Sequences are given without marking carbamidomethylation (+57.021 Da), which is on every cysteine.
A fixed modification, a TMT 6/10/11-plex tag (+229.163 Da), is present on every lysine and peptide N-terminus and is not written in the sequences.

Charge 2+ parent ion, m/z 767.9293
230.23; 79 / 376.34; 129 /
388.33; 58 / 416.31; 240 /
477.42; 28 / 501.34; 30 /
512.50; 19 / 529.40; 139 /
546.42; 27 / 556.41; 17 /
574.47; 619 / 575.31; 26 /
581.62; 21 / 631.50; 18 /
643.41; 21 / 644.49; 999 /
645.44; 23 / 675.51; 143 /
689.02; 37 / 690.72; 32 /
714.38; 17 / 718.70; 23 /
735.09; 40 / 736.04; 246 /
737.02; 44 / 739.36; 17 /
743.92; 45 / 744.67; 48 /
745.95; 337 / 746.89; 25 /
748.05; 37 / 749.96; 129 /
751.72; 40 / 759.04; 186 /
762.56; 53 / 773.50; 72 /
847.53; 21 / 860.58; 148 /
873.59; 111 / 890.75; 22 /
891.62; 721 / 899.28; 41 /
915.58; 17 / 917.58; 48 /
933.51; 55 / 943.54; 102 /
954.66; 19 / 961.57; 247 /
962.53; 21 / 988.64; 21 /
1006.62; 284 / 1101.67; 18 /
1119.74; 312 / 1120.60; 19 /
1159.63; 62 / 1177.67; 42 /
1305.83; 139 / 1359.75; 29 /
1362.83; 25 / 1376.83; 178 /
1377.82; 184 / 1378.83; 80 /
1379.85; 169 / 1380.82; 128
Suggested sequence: WLDESTPTK (99%)
Modifications: only the fixed ones
Precursor mass error: -0.3 ppm
Cleavages seen: 8 of 8
Protein: Ubiquitin carboxyl-terminal hydrolase 48 (USP48, Q86UV5)
Species: Homo sapiens
What each peak is: {"376.34": "y1", "388.33": "a1", "416.31": "b1", "477.42": "y2", "501.34": "a2", "529.40": "b2", "556.41": "y3-H2O", "574.47": "y3", "575.31": "y3 isotope", "644.49": "b3", "645.44": "b3 isotope", "675.51": "y4", "744.67": "y5-H2O", "759.04": "precursor-H2O^2+", "762.56": "y5", "773.50": "b4", "860.58": "b5", "873.59": "y6-H2O", "891.62": "y6", "933.51": "a6", "943.54": "b6-H2O", "961.57": "b6", "962.53": "b6 isotope", "988.64": "y7-H2O", "1006.62": "y7", "1101.67": "y8-H2O", "1119.74": "y8", "1120.60": "y8 isotope", "1159.63": "b8"}

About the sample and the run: Organism(s): Homo sapiens. Recorded for this sample: run type: fraction series; strain: Jurkat; material: cells; health: T-cell acute lymphoblastic leukemia cell line; time: 4 hours; tmt channels: vehicle (DMSO) x3, ALV1 1 µM, ALV2 1 µM; fraction: 18. The peptides result from digestion with trypsin. How were the spectra acquired? On Orbitrap Fusion Lumos, using CID. Low-resolution MS/MS; allow 0.5 m/z on fragment masses.